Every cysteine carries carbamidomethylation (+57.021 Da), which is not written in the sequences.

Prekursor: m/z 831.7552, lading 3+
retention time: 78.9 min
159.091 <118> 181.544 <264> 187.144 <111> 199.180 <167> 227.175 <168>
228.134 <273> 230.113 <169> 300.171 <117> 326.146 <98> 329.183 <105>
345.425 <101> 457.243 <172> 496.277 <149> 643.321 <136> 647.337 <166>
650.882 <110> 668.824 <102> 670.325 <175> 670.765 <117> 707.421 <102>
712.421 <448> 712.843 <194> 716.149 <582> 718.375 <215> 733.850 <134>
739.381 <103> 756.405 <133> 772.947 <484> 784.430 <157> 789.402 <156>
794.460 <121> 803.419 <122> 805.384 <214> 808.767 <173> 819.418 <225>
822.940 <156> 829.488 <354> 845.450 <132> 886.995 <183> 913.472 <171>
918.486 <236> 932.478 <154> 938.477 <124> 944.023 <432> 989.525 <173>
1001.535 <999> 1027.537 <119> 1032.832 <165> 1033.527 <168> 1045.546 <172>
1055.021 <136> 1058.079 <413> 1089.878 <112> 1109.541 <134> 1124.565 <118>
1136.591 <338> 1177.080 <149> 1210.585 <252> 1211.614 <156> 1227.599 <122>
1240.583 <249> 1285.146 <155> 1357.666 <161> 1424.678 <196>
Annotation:
ion	m/z
y11	1136.591
b11-H2O	1240.583
y9	918.486
y8	819.418
y7	718.375
b12-H2O++	670.325
y10	989.525
b8++	457.243
b8	913.472
y6	647.337
b12	1357.666
b7	784.430
y20++	1055.021
b21++	1109.541
y18-H2O++	938.477
int. IQS	329.183
Rank 1: DRIQSALEEESVFAVTAVNASEK
Match confidence: 0.90
Mods: none
Molecular formula: C106H173N29O40
Calculated mass: 2492.2395 Da
Bond coverage: 10 of 22
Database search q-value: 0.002
Species: Homo sapiens
Residues whose order the peaks leave open: D1-I3, Q4-L7, E9-V12, V18-S21, E22-K23

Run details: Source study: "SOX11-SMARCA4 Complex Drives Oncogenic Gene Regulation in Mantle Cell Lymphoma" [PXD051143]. Taxonomy: Homo sapiens. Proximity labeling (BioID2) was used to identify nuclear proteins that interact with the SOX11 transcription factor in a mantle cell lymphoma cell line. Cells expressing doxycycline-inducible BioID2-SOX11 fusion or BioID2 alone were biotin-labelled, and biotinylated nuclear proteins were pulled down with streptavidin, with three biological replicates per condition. Conditions of this sample: strain: JVM2; material: nuclear protein extract; genotype: BioID2-SOX11 fusion; treatment: doxycycline 0.1 ug/mL and biotin 50 uM; time: 24 h; extract: streptavidin pull-down of biotinylated proteins. The digesting enzyme was trypsin. Which instrument and fragmentation? Orbitrap Fusion Lumos and HCD.